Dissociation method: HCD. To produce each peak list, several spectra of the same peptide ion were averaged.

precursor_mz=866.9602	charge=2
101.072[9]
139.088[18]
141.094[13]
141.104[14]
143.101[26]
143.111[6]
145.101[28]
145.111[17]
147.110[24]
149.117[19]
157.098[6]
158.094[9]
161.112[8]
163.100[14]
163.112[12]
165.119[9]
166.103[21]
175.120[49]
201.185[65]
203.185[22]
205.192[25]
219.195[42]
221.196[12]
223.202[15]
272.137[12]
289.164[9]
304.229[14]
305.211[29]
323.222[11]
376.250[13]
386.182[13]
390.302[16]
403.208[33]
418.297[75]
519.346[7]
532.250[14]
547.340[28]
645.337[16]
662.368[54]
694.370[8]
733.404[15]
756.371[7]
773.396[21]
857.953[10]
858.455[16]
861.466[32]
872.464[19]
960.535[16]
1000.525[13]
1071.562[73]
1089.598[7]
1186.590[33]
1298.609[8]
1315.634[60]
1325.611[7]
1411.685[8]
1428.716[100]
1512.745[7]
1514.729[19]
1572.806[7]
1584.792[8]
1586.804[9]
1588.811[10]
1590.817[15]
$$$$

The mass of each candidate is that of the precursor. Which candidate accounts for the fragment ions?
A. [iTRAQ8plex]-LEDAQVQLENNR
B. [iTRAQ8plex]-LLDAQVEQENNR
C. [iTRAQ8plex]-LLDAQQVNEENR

Best fit: A

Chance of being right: 0.99
Identified fragments: [(101.072, "immonium Q"), (158.094, "y1-NH3"), (175.120, "y1"), (272.137, "y2-NH3"), (289.164, "y2"), (305.211, "whole tag"), (386.182, "y3-NH3"), (390.302, "a1"), (403.208, "y3"), (418.297, "b1"), (519.346, "a2"), (532.250, "y4"), (547.340, "b2"), (645.337, "y5"), (662.368, "b3"), (733.404, "b4"), (756.371, "y6-NH3"), (773.396, "y6"), (857.953, "precursor-H2O(2+)"), (858.455, "precursor-NH3(2+)"), (861.466, "b5"), (872.464, "y7"), (960.535, "b6"), (1000.525, "y8"), (1071.562, "y9"), (1186.590, "y10"), (1298.609, "y11-NH3"), (1315.634, "y11")]